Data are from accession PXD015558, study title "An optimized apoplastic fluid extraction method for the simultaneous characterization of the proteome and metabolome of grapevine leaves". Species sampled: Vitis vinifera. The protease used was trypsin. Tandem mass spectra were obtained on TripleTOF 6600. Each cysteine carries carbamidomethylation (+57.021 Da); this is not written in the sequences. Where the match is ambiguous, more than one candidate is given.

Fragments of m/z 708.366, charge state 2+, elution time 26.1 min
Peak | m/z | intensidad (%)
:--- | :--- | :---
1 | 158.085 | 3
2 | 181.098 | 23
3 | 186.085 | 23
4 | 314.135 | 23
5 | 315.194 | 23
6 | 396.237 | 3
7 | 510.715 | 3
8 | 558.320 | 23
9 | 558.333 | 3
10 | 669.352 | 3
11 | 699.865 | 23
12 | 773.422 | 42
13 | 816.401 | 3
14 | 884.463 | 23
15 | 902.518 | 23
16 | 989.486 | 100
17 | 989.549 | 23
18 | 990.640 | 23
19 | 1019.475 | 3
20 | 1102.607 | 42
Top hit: NAQLSESQGVNLR 90%
Mods: none | Molecular formula: C57H98N20O22 | Theoretical neutral mass: 1414.7165 Da | Cleavages seen: 5 of 12 | Order taken from the database: N1-A2, S5-E6, S7-Q8, G9-R13
Interpreted peaks: y5 at 558.33 | y7 at 773.42 | y9 at 989.49 | y10 at 1102.61 | b2 at 186.09 | b3 at 314.14 | y6-NH3 at 669.35 | y8-H2O at 884.46 | a2 at 158.09 | precursor-NH3 2+ at 699.87